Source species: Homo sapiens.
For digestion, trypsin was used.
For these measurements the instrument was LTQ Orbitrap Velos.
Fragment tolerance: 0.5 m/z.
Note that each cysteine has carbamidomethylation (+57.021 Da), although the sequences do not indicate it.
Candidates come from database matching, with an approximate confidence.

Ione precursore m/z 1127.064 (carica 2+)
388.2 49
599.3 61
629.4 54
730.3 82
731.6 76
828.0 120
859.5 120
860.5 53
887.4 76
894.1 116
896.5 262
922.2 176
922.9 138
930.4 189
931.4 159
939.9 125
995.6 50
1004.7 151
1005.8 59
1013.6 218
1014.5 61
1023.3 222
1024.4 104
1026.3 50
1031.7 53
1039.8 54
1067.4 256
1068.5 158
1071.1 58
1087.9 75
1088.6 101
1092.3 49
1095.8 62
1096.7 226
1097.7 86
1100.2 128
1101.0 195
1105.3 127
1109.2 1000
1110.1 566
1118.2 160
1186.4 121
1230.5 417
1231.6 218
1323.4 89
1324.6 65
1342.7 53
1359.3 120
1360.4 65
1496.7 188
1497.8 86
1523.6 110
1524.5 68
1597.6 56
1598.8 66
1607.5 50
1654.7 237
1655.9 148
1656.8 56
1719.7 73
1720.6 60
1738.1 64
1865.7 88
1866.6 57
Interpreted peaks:
| m/z | ion |
|---|---|
| 388.2 | y3+ |
| 629.4 | y5+ |
| 730.3 | y6+ |
| 859.5 | y7+ |
| 930.4 | y8+ |
| 1067.4 | y9+ |
| 1230.5 | y10+ |
| 1496.7 | y12+ |
| 1597.6 | y13+ |
| 1654.7 | y14+ |
| 828.0 | y14++ |
| 896.5 | y15++ |
| 939.9 | y16++ |
| 1013.6 | y17++ |
| 599.3 | b5+ |
| 894.1 | b8+ |
| 1023.3 | b9+ |
| 1186.4 | b10+ |
| 1323.4 | b11+ |
| 1523.6 | b13+ |
| 1865.7 | b16+ |
| 887.4 | y15-H2O++ |
| 1607.5 | b14-NH3+ |
| 1719.7 | b15-H2O+ |
| 1118.2 | prec-H2O++ |
| 860.5 | y7+ M+1 |
| 1024.4 | b9+ M+1 |
| 1068.5 | y9+ M+1 |
| 1231.6 | y10+ M+1 |
| 1324.6 | b11+ M+1 |
| 1497.8 | y12+ M+1 |
| 1524.5 | b13+ M+1 |
| 1655.9 | y14+ M+1 |
| 1866.6 | b16+ M+1 |
Candidates, best first:
- LNFSHGTHEYHAETIKNVR | 0.99
Modified residues: none; Elemental formula: C99H149N31O30; Monoisotopic mass: 2252.1087 Da; Share of listed intensity explained: 52%; Bonds covered: 14 of 18; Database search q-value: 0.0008; Protein: Pyruvate kinase PKM (PKM, P14618); Protein positions: 74-92; Organism: Homo sapiens; Precursor neutral mass: 2252.113 Da; Order taken from the database: L1-N2, I15-K16, N17-R19